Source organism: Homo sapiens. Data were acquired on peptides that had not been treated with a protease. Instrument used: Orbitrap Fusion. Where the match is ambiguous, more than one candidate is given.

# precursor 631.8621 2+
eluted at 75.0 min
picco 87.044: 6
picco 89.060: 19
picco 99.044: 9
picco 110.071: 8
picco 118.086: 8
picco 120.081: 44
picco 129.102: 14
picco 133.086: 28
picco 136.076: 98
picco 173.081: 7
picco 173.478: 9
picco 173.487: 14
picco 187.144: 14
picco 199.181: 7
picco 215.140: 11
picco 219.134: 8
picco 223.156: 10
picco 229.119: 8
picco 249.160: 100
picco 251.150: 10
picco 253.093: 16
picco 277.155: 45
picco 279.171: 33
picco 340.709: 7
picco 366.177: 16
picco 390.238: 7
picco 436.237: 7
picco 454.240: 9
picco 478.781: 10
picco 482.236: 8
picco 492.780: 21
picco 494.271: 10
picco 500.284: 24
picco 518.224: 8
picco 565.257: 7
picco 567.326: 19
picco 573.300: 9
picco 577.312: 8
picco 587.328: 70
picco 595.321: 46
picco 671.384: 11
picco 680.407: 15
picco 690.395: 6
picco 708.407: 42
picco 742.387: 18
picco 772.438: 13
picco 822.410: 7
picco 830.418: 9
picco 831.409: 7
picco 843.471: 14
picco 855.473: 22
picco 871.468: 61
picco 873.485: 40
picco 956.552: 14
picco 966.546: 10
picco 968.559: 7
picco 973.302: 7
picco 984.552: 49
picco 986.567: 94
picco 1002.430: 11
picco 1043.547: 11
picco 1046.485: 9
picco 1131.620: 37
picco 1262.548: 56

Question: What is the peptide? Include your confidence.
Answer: YLLTKDHIFL (confidence 0.99)

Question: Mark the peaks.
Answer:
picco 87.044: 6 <unassigned>
picco 89.060: 19 <unassigned>
picco 99.044: 9 <unassigned>
picco 110.071: 8 <imm H>
picco 118.086: 8 <unassigned>
picco 120.081: 44 <imm F>
picco 129.102: 14 <unassigned>
picco 133.086: 28 <unassigned>
picco 136.076: 98 <imm Y>
picco 173.081: 7 <unassigned>
picco 173.478: 9 <unassigned>
picco 173.487: 14 <unassigned>
picco 187.144: 14 <int. LT-CO>
picco 199.181: 7 <unassigned>
picco 215.140: 11 <int. LT>
picco 219.134: 8 <unassigned>
picco 223.156: 10 <int. HI-CO>
picco 229.119: 8 <unassigned>
picco 249.160: 100 <a2>
picco 251.150: 10 <int. HI>
picco 253.093: 16 <int. DH>
picco 277.155: 45 <b2>
picco 279.171: 33 <y2>
picco 340.709: 7 <unassigned>
picco 366.177: 16 <int. DHI>
picco 390.238: 7 <b3>
picco 436.237: 7 <b7²⁺>
picco 454.240: 9 <unassigned>
picco 478.781: 10 <unassigned>
picco 482.236: 8 <int. TKDH>
picco 492.780: 21 <b8²⁺>
picco 494.271: 10 <int. KDHI>
picco 500.284: 24 <unassigned>
picco 518.224: 8 <unassigned>
picco 565.257: 7 <unassigned>
picco 567.326: 19 <unassigned>
picco 573.300: 9 <unassigned>
picco 577.312: 8 <unassigned>
picco 587.328: 70 <unassigned>
picco 595.321: 46 <unassigned>
picco 671.384: 11 <unassigned>
picco 680.407: 15 <unassigned>
picco 690.395: 6 <unassigned>
picco 708.407: 42 <unassigned>
picco 742.387: 18 <unassigned>
picco 772.438: 13 <y6>
picco 822.410: 7 <unassigned>
picco 830.418: 9 <unassigned>
picco 831.409: 7 <unassigned>
picco 843.471: 14 <a7>
picco 855.473: 22 <y7-H2O>
picco 871.468: 61 <b7>
picco 873.485: 40 <y7>
picco 956.552: 14 <a8>
picco 966.546: 10 <b8-H2O>
picco 968.559: 7 <y8-H2O>
picco 973.302: 7 <unassigned>
picco 984.552: 49 <b8>
picco 986.567: 94 <y8>
picco 1002.430: 11 <unassigned>
picco 1043.547: 11 <unassigned>
picco 1046.485: 9 <unassigned>
picco 1131.620: 37 <b9>
picco 1262.548: 56 <unassigned>

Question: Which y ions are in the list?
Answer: y2, y6, y7 and y8.

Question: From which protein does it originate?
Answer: D-glucuronyl C5-epimerase (GLCE, O94923), residues 458 to 467.